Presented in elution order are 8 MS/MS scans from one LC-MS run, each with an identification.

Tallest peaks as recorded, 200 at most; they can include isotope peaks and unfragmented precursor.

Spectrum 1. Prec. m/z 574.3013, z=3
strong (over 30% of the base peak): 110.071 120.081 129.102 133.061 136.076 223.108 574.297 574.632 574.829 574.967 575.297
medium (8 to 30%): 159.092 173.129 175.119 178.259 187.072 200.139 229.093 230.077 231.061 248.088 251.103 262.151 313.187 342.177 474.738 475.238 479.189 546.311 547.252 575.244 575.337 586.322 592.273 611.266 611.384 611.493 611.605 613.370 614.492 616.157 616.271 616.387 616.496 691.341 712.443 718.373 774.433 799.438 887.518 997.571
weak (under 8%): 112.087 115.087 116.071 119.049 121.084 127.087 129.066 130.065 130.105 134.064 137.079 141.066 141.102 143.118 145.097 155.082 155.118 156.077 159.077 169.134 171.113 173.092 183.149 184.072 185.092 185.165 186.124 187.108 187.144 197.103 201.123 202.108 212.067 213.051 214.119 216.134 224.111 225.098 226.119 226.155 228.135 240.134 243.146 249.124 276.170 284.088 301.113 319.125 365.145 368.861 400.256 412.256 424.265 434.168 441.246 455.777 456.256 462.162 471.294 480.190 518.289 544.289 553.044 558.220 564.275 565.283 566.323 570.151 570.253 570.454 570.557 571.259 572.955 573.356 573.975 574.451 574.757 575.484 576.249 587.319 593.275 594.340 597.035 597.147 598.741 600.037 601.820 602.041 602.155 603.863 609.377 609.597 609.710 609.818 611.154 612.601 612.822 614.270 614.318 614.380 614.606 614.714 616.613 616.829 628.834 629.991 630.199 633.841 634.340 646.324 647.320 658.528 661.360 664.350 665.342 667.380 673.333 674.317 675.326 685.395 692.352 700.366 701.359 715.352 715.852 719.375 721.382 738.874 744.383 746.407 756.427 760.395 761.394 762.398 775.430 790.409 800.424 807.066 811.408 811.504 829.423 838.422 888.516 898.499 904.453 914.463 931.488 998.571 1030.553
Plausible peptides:
1) SYNNIVVNVKTAVADN, almost certain
Share of listed intensity explained: 36%; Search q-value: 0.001
Ions assigned: 133.061 = y1, 134.064 = y1 M+1, 136.076 = imm(Y), 137.079 = imm(Y) M+1, 223.108 = a2, 224.111 = a2 M+1, 230.077 = y2-H2O, 231.061 = y2-NH3, 248.088 = y2, 251.103 = b2, 301.113 = y3-H2O, 313.187 = int VVN, 319.125 = y3, 342.177 = int NNI, 365.145 = b3, 400.256 = int VKTA, 412.256 = int VVNV, 441.246 = int NNIV, 462.162 = b4-NH3, 479.189 = b4, 480.190 = b4 M+1, 564.275 = a5, 565.283 = a5 M+1, 574.297 = parent+++, 574.632 = parent+++ M+1, 574.967 = parent+++ M+2, 575.297 = parent+++ M+3, 592.273 = b5, 593.275 = b5 M+1, 673.333 = b6-H2O, 674.317 = b6-NH3, 675.326 = b6-NH3 M+1, 691.341 = b6, 700.366 = y7-H2O, 718.373 = y7, 719.375 = y7 M+1, 790.409 = b7, 799.438 = y8-H2O, 904.453 = b8, 914.463 = y9-NH3, 931.488 = y9, 1030.553 = y10

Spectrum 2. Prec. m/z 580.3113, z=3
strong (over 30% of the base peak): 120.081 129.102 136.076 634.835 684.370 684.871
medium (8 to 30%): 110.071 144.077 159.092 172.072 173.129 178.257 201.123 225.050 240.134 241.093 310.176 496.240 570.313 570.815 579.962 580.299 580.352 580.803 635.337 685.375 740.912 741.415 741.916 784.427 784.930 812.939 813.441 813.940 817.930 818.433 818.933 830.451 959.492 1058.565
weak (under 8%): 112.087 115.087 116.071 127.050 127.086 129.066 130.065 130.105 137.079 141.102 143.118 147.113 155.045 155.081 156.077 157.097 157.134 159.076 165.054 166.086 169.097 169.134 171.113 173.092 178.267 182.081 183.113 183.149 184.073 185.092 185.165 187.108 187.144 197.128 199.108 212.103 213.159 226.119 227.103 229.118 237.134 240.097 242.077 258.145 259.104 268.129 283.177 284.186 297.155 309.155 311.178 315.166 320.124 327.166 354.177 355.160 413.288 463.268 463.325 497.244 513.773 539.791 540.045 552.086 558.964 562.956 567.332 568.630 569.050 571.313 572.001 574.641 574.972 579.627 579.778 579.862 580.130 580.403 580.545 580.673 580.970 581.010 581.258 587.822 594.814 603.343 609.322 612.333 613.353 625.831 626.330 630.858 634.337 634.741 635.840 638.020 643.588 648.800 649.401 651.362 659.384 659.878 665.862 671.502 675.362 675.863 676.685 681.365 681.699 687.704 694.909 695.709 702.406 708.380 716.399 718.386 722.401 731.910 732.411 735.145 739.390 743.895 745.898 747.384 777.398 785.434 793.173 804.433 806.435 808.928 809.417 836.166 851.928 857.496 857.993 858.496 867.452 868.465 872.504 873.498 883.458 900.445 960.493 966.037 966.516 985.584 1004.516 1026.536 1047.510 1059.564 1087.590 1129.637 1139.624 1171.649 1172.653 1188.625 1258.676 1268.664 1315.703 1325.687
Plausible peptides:
1) NGSLVEIRNFLGEKY, almost certain
Share of listed intensity explained: 47%; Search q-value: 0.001
Ions assigned: 112.087 = imm(R-NH3), 120.081 = imm(F), 136.076 = imm(Y), 137.079 = imm(Y) M+1, 143.118 = int LG-CO, 144.077 = a2, 155.045 = b2-NH3, 171.113 = int LG, 172.072 = b2, 173.129 = int SL-CO, 182.081 = y1, 183.113 = int SL-H2O, 185.165 = int LV-CO, 201.123 = int SL, 213.159 = int LV, 229.118 = int VE, 240.134 = int EK-H2O, 241.093 = b3-H2O, 242.077 = b3-NH3, 258.145 = int EK, 259.104 = b3, 297.155 = int GEK-H2O, 310.176 = y2, 311.178 = y2 M+1, 315.166 = int GEK, 354.177 = b4-H2O, 355.160 = b4-NH3, 496.240 = y4, 497.244 = y4 M+1, 513.773 = y8++, 570.313 = y9++, 570.815 = y9++ M+1, 571.313 = y9++ M+2, 609.322 = y5, 625.831 = y10-H2O++, 626.330 = y10-H2O++ M+1, 634.835 = y10++, 635.337 = y10++ M+1, 635.840 = y10++ M+2, 675.362 = y11-H2O++, 675.863 = y11-NH3++, 684.370 = y11++, 684.871 = y11++ M+1, 685.375 = y11++ M+2, 731.910 = y12-H2O++, 732.411 = y12-H2O++ M+1, 740.912 = y12++, 741.415 = y12++ M+1, 741.916 = y12++ M+2, 784.427 = y13++, 784.930 = y13++ M+1, 785.434 = y13++ M+2, 804.433 = y14-NH3++, 812.939 = y14++, 813.441 = y14++ M+1, 813.940 = y14++ M+2, 1026.536 = y8, 1139.624 = y9, 1268.664 = y10

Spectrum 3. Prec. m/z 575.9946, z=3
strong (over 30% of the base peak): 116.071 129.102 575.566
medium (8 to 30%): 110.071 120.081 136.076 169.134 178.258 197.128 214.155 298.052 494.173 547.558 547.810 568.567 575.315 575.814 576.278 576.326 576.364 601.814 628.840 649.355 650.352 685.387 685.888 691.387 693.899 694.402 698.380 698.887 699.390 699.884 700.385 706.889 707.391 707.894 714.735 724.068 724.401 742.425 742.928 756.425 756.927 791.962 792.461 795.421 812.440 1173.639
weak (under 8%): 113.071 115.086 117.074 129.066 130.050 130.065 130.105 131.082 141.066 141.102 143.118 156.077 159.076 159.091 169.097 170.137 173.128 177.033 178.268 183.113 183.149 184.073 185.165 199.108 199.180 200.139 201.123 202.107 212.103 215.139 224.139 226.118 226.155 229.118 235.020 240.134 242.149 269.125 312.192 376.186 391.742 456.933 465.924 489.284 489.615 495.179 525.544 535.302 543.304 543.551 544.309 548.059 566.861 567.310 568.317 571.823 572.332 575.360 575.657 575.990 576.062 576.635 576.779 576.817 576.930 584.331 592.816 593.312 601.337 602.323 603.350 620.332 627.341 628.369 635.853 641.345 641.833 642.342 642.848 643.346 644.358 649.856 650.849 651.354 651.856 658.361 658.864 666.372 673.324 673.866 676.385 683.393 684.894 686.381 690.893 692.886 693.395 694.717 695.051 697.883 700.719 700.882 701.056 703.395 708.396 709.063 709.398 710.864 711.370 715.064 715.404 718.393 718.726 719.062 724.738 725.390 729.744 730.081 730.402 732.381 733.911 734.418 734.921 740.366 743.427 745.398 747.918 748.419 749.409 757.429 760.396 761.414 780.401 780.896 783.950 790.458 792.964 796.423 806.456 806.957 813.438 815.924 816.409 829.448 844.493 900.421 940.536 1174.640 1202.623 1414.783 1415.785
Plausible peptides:
1) QIWRVEKFDLVPVP, almost certain
Share of listed intensity explained: 27%; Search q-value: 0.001
Ions assigned: 116.071 = y1, 117.074 = y1 M+1, 120.081 = imm(F), 159.091 = imm(W), 197.128 = y2-H2O, 214.155 = a2, 215.139 = y2, 224.139 = b2-H2O, 242.149 = b2, 312.192 = y3, 376.186 = int FDL, 535.302 = b8-H2O++, 544.309 = b8++, 571.823 = y10++, 575.990 = parent+++, 584.331 = b4, 592.816 = b9-H2O++, 593.312 = b9-NH3++, 601.814 = b9++, 649.355 = b10-H2O++, 649.856 = b10-H2O++ M+1, 658.361 = b10++, 666.372 = b5-NH3, 683.393 = b5, 698.887 = b11-H2O++, 699.390 = b11-H2O++ M+1, 733.911 = y12-H2O++, 734.418 = y12-H2O++ M+1, 734.921 = y12-H2O++ M+2, 756.425 = b12++, 756.927 = b12++ M+1, 757.429 = b12++ M+2, 790.458 = y13-H2O++, 795.421 = b6-NH3, 796.423 = b6-NH3 M+1, 812.440 = b6, 813.438 = b6 M+1, 940.536 = b7, 1174.640 = a9, 1202.623 = b9, 1414.783 = b11, 1415.785 = b11 M+1

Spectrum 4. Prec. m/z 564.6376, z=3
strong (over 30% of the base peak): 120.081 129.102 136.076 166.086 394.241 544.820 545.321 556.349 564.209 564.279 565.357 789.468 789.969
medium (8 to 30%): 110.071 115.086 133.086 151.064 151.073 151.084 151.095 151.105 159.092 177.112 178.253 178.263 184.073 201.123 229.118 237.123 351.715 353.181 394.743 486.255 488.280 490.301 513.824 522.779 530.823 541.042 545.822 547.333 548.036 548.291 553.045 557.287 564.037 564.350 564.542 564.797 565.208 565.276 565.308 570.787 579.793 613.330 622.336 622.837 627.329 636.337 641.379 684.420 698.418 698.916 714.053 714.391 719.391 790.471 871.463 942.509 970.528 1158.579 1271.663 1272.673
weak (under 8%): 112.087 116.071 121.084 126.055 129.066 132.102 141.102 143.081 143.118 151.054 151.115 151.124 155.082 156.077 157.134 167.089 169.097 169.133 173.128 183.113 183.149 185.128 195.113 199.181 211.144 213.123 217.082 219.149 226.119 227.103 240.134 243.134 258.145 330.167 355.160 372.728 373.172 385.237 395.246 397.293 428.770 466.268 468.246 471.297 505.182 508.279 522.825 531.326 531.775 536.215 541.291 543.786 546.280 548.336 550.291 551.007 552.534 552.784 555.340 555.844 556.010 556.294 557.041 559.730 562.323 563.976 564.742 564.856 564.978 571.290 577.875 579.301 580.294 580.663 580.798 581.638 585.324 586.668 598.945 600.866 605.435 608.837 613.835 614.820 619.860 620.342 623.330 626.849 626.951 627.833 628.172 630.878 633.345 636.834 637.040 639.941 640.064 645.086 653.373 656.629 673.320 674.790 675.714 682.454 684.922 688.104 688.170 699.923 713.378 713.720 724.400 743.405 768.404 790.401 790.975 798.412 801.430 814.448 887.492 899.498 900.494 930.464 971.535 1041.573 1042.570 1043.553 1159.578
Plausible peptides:
1) LDTGVVQSDRSLIAAF, highly likely
Share of listed intensity explained: 21%; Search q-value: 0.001
Ions assigned: 112.087 = imm(R-NH3), 120.081 = imm(F), 121.084 = imm(F) M+1, 166.086 = y1, 167.089 = y1 M+1, 201.123 = a2, 229.118 = b2, 237.123 = y2, 240.134 = int TGV-H2O, 258.145 = int TGV, 330.167 = b3, 373.172 = int DTGV, 468.246 = b5-H2O, 486.255 = b5, 570.787 = b11-H2O++, 571.290 = b11-H2O++ M+1, 579.793 = b11++, 580.294 = b11++ M+1, 580.798 = b11++ M+2, 585.324 = b6, 627.329 = b12-H2O++, 627.833 = b12-H2O++ M+1, 636.337 = b12++, 636.834 = b12++ M+1, 713.378 = b7, 719.391 = b14-H2O++, 1158.579 = b11, 1159.578 = b11 M+1, 1271.663 = b12, 1272.673 = b12 M+1

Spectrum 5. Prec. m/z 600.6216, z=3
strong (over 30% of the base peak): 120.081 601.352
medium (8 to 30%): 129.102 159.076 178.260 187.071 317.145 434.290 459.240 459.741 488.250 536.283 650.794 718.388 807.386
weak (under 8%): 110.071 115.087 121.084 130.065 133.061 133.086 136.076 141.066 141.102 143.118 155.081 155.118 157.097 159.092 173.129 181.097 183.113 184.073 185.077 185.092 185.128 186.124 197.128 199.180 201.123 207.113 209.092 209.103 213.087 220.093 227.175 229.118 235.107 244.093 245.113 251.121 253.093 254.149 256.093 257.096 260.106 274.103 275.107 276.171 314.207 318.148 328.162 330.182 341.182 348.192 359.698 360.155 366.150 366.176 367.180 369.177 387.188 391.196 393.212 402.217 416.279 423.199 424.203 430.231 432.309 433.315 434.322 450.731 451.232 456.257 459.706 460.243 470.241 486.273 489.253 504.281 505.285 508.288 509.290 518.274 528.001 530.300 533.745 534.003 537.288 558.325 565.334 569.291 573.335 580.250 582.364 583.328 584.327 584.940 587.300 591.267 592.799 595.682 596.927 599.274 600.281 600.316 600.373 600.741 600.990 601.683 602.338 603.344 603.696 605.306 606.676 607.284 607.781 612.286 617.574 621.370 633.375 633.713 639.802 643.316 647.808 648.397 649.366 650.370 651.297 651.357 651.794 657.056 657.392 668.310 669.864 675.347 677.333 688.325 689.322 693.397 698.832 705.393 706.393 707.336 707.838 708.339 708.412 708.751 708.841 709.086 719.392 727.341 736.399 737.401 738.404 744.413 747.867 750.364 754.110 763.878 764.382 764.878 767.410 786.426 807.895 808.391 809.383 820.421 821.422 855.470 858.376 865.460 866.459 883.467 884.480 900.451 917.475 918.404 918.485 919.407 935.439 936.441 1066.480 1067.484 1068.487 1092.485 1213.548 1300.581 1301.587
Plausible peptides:
1) DASLLSFMQGYMKHAT, almost certain
Share of listed intensity explained: 28%; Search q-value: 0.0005
Ions assigned: 110.071 = imm(H), 120.081 = imm(F), 121.084 = imm(F) M+1, 136.076 = imm(Y), 159.076 = a2, 187.071 = b2, 256.093 = b3-H2O, 257.096 = b3-H2O M+1, 274.103 = b3, 275.107 = b3 M+1, 314.207 = int SLL, 328.162 = y3, 330.182 = int LSF-H2O, 348.192 = int LSF, 366.150 = int SFM, 369.177 = b4-H2O, 387.188 = b4, 456.257 = y4, 459.706 = y8-NH3++, 533.745 = y9++, 569.291 = b6-H2O, 587.300 = b6, 607.284 = y10++, 607.781 = y10++ M+1, 650.794 = y11++, 651.297 = y11++ M+1, 651.794 = y11++ M+2, 707.336 = y12++, 707.838 = y12++ M+1, 708.339 = y12++ M+2, 708.841 = y12++ M+3, 750.364 = y6, 763.878 = y13++, 764.382 = y13++ M+1, 764.878 = y13++ M+2, 807.386 = y7, 808.391 = y7 M+1, 935.439 = y8, 936.441 = y8 M+1, 1066.480 = y9, 1067.484 = y9 M+1, 1068.487 = y9 M+2, 1213.548 = b11, 1300.581 = y11, 1301.587 = y11 M+1

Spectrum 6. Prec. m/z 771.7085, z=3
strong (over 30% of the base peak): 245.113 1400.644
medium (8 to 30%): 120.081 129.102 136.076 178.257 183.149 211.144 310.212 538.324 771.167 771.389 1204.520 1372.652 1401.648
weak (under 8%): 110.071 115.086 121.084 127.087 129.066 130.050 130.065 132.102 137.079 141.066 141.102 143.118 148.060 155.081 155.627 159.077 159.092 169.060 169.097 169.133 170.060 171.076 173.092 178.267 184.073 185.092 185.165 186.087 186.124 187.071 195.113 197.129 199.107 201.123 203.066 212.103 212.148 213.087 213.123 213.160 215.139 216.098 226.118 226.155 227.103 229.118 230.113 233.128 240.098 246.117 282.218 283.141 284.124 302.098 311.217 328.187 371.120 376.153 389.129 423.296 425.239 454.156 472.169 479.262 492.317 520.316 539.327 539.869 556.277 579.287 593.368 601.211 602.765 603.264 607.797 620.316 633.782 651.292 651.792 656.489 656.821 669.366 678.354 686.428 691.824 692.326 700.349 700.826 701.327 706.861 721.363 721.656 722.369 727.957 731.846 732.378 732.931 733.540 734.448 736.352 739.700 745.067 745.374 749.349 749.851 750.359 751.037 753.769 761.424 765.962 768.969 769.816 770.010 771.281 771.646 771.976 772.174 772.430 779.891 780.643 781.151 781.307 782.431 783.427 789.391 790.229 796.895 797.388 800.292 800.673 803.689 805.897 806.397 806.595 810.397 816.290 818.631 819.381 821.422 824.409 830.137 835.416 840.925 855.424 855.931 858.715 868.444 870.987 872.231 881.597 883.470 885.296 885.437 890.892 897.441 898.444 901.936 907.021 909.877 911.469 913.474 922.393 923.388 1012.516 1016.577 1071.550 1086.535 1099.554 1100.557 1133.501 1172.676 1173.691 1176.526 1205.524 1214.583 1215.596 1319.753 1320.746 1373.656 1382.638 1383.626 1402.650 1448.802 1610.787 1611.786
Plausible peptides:
1) DADSTEFRPNAPVPLVIDMPE, almost certain
Share of listed intensity explained: 65%; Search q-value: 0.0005
Ions assigned: 120.081 = imm(F), 121.084 = imm(F) M+1, 130.050 = y1-H2O, 141.102 = int AP-CO, 148.060 = y1, 159.077 = a2, 169.060 = b2-H2O, 169.097 = int AP, 169.133 = int PV-CO, 183.149 = int PL-CO, 185.165 = int LV-CO, 186.087 = int NA, 187.071 = b2, 197.129 = int PV, 201.123 = int ID-CO, 203.066 = int DS, 211.144 = int PL, 212.103 = int PN, 212.148 = int PL M+1, 213.160 = int LV, 227.103 = y2-H2O, 229.118 = int ID, 245.113 = y2, 246.117 = y2 M+1, 283.141 = int PNA, 302.098 = b3, 310.212 = int VPL, 311.217 = int VPL M+1, 328.187 = int VID, 371.120 = b4-H2O, 376.153 = y3, 389.129 = b4, 423.296 = int PLVI, 472.169 = b5-H2O, 479.262 = int PNAPV, 538.324 = int PLVID, 539.327 = int PLVID M+1, 601.211 = b6-H2O, 602.765 = b11++, 603.264 = b11++ M+1, 651.292 = b12++, 651.792 = b12++ M+1, 669.366 = int PLVIDM, 691.824 = b13-H2O++, 700.826 = b13++, 701.327 = b13++ M+1, 749.349 = b14++, 749.851 = b14++ M+1, 750.359 = b14++ M+2, 796.895 = b15-H2O++, 797.388 = b15-NH3++, 805.897 = b15++, 806.397 = b15++ M+1, 855.424 = b16++, 855.931 = b16++ M+1, 913.474 = y8, 922.393 = b8, 923.388 = b8 M+1, 1099.554 = y20++, 1133.501 = b10, 1176.526 = a11, 1204.520 = b11, 1205.524 = b11 M+1, 1372.652 = a13, 1373.656 = a13 M+1, 1382.638 = b13-H2O, 1400.644 = b13, 1401.648 = b13 M+1, 1402.650 = b13 M+2, 1610.787 = b15

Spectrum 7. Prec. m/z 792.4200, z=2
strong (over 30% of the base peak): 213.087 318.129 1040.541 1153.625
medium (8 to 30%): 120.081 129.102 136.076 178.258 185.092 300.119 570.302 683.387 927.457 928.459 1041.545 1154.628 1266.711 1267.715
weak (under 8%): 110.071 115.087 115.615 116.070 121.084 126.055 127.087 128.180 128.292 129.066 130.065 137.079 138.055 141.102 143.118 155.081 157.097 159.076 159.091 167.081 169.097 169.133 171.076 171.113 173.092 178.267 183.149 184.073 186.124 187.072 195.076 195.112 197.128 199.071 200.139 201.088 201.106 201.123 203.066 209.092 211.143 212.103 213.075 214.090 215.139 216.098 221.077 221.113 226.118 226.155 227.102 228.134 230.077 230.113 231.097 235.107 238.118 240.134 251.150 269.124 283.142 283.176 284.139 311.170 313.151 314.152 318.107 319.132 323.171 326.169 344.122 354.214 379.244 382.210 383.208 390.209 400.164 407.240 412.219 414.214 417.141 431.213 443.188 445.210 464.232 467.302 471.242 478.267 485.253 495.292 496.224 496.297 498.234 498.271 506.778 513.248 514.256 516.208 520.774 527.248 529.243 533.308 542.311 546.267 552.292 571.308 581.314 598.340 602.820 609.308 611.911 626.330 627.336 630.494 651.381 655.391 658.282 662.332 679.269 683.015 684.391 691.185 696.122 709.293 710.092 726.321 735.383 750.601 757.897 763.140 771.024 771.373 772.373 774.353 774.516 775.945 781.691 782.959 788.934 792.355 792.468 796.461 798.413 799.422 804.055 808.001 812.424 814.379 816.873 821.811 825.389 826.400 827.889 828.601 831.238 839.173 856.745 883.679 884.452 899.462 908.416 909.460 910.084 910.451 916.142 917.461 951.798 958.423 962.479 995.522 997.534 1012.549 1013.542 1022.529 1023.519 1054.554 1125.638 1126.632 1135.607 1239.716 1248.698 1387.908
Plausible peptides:
1) GVIHYIDELLIPDS, almost certain
Share of listed intensity explained: 69%; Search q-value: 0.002
Ions assigned: 110.071 = imm(H), 129.102 = a2, 136.076 = imm(Y), 137.079 = imm(Y) M+1, 157.097 = b2, 183.149 = int IP-CO, 185.092 = int PD-CO, 203.066 = y2-H2O, 211.143 = int IP, 213.087 = int PD, 214.090 = int PD M+1, 221.077 = y2, 251.150 = int IH, 300.119 = y3-H2O, 318.129 = y3, 319.132 = y3 M+1, 326.169 = int IPD, 379.244 = a4, 407.240 = b4, 414.214 = int IHY, 431.213 = y4, 464.232 = b8++, 471.242 = int IDEL, 520.774 = b9++, 529.243 = int HYID, 542.311 = a5, 552.292 = b5-H2O, 570.302 = b5, 571.308 = b5 M+1, 655.391 = a6, 683.387 = b6, 684.391 = b6 M+1, 798.413 = b7, 799.422 = b7 M+1, 899.462 = a8, 927.457 = b8, 928.459 = b8 M+1, 1012.549 = a9, 1022.529 = b9-H2O, 1040.541 = b9, 1041.545 = b9 M+1, 1135.607 = b10-H2O, 1153.625 = b10, 1154.628 = b10 M+1, 1248.698 = b11-H2O, 1266.711 = b11, 1267.715 = b11 M+1

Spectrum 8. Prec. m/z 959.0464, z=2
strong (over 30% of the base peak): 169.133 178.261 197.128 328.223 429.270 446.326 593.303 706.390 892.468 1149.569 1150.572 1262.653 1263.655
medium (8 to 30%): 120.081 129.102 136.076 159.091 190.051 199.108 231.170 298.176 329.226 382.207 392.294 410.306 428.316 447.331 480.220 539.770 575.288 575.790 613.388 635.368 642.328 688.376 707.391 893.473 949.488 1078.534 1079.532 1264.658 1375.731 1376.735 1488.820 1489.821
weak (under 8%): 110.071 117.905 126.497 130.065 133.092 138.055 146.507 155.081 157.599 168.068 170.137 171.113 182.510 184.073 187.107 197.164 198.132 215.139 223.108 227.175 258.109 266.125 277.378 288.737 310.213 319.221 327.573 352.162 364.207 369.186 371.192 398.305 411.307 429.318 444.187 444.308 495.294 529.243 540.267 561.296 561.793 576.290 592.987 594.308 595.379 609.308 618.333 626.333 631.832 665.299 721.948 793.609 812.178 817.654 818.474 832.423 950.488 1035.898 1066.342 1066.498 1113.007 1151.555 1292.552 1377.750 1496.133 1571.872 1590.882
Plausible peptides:
1) VDHQLLWGEALLITPVL, almost certain
Share of listed intensity explained: 67%; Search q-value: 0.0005
Ions assigned: 110.071 = imm(H), 159.091 = imm(W), 169.133 = int PV-CO, 170.137 = int PV-CO M+1, 171.113 = int TP-CO, 187.107 = a2, 197.128 = int PV, 198.132 = int PV M+1, 199.108 = int TP, 215.139 = int IT, 227.175 = int LL, 231.170 = y2, 258.109 = int GEA, 266.125 = int HQ, 298.176 = int TPV, 310.213 = y3-H2O, 328.223 = y3, 329.226 = y3 M+1, 352.162 = b3, 371.192 = int GEAL, 429.270 = y4, 444.187 = int WGEA, 480.220 = b4, 539.770 = b9++, 540.267 = b9++ M+1, 575.288 = b10++, 575.790 = b10++ M+1, 576.290 = b10++ M+2, 593.303 = b5, 594.308 = b5 M+1, 631.832 = b11++, 688.376 = b12++, 706.390 = b6, 707.391 = b6 M+1, 892.468 = b7, 893.473 = b7 M+1, 949.488 = b8, 950.488 = b8 M+1, 1078.534 = b9, 1079.532 = b9 M+1, 1149.569 = b10, 1150.572 = b10 M+1, 1262.653 = b11, 1263.655 = b11 M+1, 1264.658 = b11 M+2, 1375.731 = b12, 1376.735 = b12 M+1, 1488.820 = b13, 1489.821 = b13 M+1, 1571.872 = b14-H2O

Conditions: The sample under study is from Homo sapiens. Sample details: material: brain tumor tissue; clinical group: medulloblastoma; extract: HLA class II immunoprecipitation (Tü39 and L243). Digestion: none; peptides measured without protease treatment. How were the spectra acquired? On Orbitrap Fusion Lumos, using HCD.